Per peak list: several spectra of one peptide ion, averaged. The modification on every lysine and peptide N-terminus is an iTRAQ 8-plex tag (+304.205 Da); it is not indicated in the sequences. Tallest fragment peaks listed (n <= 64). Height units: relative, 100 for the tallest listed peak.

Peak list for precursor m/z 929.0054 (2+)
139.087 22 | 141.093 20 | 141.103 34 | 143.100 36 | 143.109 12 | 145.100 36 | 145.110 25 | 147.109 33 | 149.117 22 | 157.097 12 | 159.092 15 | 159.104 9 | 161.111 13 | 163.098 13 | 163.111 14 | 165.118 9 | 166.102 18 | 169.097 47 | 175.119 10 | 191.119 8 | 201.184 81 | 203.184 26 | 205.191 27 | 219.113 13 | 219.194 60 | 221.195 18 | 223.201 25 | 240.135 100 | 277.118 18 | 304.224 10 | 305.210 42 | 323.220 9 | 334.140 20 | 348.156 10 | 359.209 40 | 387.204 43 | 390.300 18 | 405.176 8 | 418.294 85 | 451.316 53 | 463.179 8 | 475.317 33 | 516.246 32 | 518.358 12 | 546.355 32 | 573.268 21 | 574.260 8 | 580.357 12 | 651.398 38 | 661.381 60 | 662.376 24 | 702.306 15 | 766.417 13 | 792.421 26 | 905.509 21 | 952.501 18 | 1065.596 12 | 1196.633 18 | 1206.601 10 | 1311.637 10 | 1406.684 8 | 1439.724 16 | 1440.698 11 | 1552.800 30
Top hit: IGAN(deam)MIWDAEK
Estimated confidence: firm, 99%
Modified residues: deamidation on N4; Calculated mass: 1855.9963 Da; Share of listed intensity explained: 36%; Cleavages seen: 10 of 10; Source protein: Cysteine synthase A (cysK, P0ABK5); Protein's organism: Escherichia coli; Order not shown by the fragments: none
What each peak is:
W immonium 159.092
intact tag 305.210
a1 390.300
b1 418.294
y1 451.316
b2 475.317
a3 518.358
b3 546.355
y2 580.357
y3 651.398
b4 661.381
b4 M+1 662.376
y4 766.417
b5 792.421
b6 905.509
y5 952.501
y6 1065.596
y7 1196.633
b8 1206.601
y8 1311.637
b10 1406.684
y10 1439.724

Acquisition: The analysed material came from Escherichia coli. The spectra were recorded with HCD fragmentation.